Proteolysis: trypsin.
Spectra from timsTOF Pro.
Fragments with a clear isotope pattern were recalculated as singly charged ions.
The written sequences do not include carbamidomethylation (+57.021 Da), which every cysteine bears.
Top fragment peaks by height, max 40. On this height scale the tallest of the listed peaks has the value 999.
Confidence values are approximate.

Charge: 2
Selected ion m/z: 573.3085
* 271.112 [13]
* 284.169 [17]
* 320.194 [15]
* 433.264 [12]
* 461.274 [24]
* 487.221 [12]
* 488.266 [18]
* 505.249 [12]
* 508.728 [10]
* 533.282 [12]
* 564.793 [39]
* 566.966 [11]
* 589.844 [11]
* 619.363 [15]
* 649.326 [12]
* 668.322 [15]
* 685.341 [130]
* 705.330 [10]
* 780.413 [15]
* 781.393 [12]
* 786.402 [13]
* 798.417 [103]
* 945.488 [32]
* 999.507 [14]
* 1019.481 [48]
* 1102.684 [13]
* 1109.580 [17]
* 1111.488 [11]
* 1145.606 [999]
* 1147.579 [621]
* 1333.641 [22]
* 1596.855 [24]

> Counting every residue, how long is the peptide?
It has 8 residues.

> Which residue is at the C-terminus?
K (lysine).

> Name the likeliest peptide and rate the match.
K[Lactyl]FIWTNHK
Estimated probability: 90%

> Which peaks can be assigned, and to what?
ion	m/z
y2	284.169
a2	320.194
b3	461.274
precursor-NH3^2	564.793
y5-NH3	668.322
y5	685.341
y6-H2O	780.413
y6-NH3	781.393
y6	798.417
y7	945.488
b7	999.507
precursor	1145.606

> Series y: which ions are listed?
y2, y5, y6 and y7.